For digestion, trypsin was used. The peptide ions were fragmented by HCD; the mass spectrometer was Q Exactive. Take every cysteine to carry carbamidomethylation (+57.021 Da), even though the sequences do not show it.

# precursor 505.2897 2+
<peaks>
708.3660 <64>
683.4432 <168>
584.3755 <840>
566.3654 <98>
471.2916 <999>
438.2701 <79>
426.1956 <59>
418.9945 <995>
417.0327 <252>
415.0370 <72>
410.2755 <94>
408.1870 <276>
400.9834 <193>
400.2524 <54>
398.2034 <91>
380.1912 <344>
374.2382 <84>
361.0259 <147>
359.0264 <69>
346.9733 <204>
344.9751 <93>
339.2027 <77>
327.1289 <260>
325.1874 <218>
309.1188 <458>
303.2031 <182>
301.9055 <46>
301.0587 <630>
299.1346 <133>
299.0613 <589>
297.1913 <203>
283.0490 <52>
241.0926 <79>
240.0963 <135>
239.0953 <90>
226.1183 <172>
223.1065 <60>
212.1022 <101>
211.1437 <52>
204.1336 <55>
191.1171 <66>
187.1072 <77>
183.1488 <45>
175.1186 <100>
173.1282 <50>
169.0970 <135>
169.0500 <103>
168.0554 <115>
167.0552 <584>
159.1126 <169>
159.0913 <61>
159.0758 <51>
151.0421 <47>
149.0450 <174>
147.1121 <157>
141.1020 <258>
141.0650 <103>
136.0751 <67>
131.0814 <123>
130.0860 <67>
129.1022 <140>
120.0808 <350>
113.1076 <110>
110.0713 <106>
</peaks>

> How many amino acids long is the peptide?
Residue count: 11.

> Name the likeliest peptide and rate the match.
[-17.0265]-QGASVLPAGVK
Match confidence: confident

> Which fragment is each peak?
129.1022 y1-H2O+, 130.0860 y1-NH3+, 141.0650 a2+, 147.1121 y1+, 212.1022 a3+, 226.1183 int. PAG, 240.0963 b3+, 299.1346 a4+, 303.2031 y3+, 309.1188 b4-H2O+, 325.1874 int. PAGV, 327.1289 b4+, 339.2027 int. LPAG, 374.2382 y4+, 398.2034 a5+, 408.1870 b5-H2O+, 426.1956 b5+, 471.2916 y5+, 584.3755 y6+, 683.4432 y7+